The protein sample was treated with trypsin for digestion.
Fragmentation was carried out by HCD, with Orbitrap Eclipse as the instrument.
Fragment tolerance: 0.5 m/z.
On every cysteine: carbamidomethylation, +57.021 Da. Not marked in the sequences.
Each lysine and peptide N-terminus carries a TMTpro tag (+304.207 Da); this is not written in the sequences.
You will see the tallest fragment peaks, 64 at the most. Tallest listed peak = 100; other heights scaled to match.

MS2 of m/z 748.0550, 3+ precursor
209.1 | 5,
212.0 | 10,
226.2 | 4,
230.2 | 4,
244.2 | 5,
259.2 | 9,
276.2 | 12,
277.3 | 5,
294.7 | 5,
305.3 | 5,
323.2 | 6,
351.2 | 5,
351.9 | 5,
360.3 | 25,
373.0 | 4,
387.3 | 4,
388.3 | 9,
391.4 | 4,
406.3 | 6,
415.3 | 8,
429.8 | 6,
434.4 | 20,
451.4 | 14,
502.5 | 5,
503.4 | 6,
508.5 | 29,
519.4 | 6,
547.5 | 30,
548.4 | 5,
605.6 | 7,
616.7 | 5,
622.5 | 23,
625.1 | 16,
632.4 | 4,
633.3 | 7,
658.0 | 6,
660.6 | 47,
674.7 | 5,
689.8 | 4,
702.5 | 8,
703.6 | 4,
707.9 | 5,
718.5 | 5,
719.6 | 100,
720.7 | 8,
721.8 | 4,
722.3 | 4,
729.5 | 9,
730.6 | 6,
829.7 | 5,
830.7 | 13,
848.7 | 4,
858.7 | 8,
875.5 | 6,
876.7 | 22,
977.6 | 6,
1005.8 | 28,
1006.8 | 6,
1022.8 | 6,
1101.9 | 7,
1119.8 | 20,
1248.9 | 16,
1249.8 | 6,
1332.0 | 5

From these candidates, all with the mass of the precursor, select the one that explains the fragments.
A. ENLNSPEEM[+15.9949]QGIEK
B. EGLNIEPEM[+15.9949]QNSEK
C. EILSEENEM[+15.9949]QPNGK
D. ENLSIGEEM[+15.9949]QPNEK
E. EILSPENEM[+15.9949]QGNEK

Which one? C, EILSEENEM[+15.9949]QPNGK.

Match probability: 99%
Annotated peaks: {"451.4": "y1", "508.5": "y2", "622.5": "y3", "719.6": "y4", "360.3": "y4++", "434.4": "b1", "547.5": "b2", "660.6": "b3", "876.7": "b5", "1005.8": "b6", "1119.8": "b7", "1248.9": "b8", "625.1": "b8++", "605.6": "y3-NH3", "702.5": "y4-NH3", "829.7": "y5-H2O", "830.7": "y5-NH3", "729.5": "b4-H2O", "858.7": "b5-H2O", "548.4": "b2 13C", "703.6": "y4-NH3 13C", "720.7": "y4 13C", "1006.8": "b6 13C", "1249.8": "b8 13C"}